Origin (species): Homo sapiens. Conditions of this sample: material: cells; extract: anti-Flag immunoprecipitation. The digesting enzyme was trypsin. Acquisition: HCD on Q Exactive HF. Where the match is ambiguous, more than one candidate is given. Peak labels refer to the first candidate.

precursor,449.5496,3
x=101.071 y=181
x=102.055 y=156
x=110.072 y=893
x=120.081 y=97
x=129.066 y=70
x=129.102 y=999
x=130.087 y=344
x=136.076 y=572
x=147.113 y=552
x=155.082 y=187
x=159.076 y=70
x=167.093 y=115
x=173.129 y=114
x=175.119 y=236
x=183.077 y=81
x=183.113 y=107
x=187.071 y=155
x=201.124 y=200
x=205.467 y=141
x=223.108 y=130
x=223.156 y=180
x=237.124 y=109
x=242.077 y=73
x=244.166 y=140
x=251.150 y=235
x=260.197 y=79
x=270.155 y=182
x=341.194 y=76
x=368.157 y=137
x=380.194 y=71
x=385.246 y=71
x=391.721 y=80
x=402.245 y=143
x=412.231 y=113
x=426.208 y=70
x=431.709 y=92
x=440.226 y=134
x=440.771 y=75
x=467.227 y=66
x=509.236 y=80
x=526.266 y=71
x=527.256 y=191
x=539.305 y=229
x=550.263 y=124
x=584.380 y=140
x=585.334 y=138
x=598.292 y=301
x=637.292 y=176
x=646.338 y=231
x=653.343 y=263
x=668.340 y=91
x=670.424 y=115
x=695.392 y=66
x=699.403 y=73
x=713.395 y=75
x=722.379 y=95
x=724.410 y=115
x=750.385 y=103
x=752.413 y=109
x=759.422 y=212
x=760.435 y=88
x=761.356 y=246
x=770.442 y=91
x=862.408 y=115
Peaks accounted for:
- y1, 147.113
- y2, 341.194
- y3, 412.231
- y4, 527.256
- y5, 598.292
- y6, 761.356
- y7, 862.408
- y7²⁺, 431.709
- y1-H2O, 129.102
- y1-NH3, 130.087
- b2-NH3, 183.077
- b4-H2O, 368.157
- b5-H2O, 467.227
- a1, 101.071
- Imm-E, 102.055
- Imm-H, 110.072
- Imm-Y, 136.076
Best candidate: QAGEVTYADAH(+57.02)K
Confidence: good
Monoisotopic mass: 1345.6262 Da | Error: +0.5 ppm | Backbone bonds with an ion: 7 of 11 | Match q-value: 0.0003 | Measured neutral mass: 1345.627 Da